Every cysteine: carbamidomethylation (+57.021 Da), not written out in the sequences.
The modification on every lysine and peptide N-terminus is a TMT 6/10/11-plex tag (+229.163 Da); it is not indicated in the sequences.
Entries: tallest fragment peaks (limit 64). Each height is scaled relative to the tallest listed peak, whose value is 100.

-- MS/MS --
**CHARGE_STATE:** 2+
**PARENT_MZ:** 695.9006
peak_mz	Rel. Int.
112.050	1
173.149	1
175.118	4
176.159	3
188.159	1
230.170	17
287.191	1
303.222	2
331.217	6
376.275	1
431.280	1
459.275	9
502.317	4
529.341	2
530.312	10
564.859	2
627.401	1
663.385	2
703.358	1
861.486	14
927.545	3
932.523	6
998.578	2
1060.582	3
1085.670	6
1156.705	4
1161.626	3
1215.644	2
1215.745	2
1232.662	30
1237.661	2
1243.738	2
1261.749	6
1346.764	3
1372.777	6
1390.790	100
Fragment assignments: y4 (663.385); y6 +PT (861.486); y7 +A (932.523); y8 +Q (1060.582); b1 +T (331.217); b2 +Q (459.275); b3 +A (530.312); b6 +PTK (1085.670); b7 +A (1156.705); b8 +S (1243.738); a1 (303.222); a2 (431.280); a3 (502.317); a8 (1215.745); precursor (1390.790); int APTK (627.401); whole tag (230.170)
Best candidate: TQAPTKASE
ID confidence: very high, 99%
Formula: C54[13C]8H105N13[15N]2O20; Theoretical neutral mass: 1389.7869 Da; Precursor error: -0.2 ppm; Matched intensity: 71%; Backbone bonds with an ion: 7 of 8; From protein: Large ribosomal subunit protein eL29 (RPL29, P47914); Measured neutral mass: 1389.787 Da; Stretches of unproven order: P4-T5

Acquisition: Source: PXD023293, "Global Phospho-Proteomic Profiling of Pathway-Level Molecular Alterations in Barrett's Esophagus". Sample: Homo sapiens. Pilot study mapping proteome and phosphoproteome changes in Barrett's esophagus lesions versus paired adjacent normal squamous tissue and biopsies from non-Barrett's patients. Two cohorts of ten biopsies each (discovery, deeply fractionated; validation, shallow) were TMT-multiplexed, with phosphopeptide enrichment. Experimental condition: material: esophageal biopsy; multiplexed: Barrett's esophagus, paired adjacent normal and non-Barrett's control biopsies. Protease used: trypsin. Spectra were acquired on Q Exactive HF-X. Where isotope peaks gave a fragment's charge, it was converted to its singly charged m/z.